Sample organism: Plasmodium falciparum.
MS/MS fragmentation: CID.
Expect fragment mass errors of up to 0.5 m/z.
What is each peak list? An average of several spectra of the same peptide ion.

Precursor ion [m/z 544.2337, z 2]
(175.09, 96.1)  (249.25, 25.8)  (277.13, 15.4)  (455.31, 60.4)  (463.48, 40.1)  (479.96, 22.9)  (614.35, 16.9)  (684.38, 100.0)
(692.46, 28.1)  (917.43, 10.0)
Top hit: GLQS[Phospho]SSAAMR
Conf.: 0.45
Lower-ranked matches: GLQSS[Phospho]SAAMR (0.25); GLQSSS[Phospho]AAMR (0.15)
Ions assigned under the best match:
(175.09, 96.1) [y1]  (249.25, 25.8) [?]  (277.13, 15.4) [?]  (455.31, 60.4) [b5-H3PO4]  (463.48, 40.1) [?]  (479.96, 22.9) [?]  (614.35, 16.9) [?]  (684.38, 100.0) [b8-H3PO4]
(692.46, 28.1) [?]  (917.43, 10.0) [y8]